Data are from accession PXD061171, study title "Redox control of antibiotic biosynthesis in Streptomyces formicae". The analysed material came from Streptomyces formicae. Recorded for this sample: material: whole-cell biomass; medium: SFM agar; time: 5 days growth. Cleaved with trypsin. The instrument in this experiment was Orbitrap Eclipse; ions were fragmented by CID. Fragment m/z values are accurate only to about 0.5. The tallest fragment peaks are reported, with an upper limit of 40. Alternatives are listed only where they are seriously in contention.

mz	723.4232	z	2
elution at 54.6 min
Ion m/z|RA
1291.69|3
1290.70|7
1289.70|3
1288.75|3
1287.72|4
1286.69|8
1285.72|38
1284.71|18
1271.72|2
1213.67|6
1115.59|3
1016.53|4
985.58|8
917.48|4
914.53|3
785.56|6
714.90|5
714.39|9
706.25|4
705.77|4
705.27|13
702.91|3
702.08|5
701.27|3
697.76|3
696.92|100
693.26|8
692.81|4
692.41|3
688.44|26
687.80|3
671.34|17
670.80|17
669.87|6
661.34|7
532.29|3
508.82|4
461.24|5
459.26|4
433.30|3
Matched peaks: a2 (433.30), b2 (461.24), b3 (532.29), b4 (661.34), y7 or b5-H2O (714.39), y8 (785.56), y9 (914.53), b7 (917.48), y10 (985.58), b8 (1016.53), b9 (1115.59), b11 (1271.72)
Top hit: (tmtpro)-GVAEAQGVVVGR
Assignment confidence: highly likely
Molecular formula: C56[13C]7H109N17[15N]2O19; Calculated mass: 1444.8323 Da; Mass error: -0.3 ppm; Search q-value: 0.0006; From protein: Putative ABC transporter integral membrane protein (KY5_0645, A0A291Q2B4); Location: 79-90; Organism: Streptomyces formicae; Neutral mass: 1444.832 Da; Specificity: one end was not made by the enzyme; Residues whose order the peaks leave open: G1-V2, A5-G7, V10-G11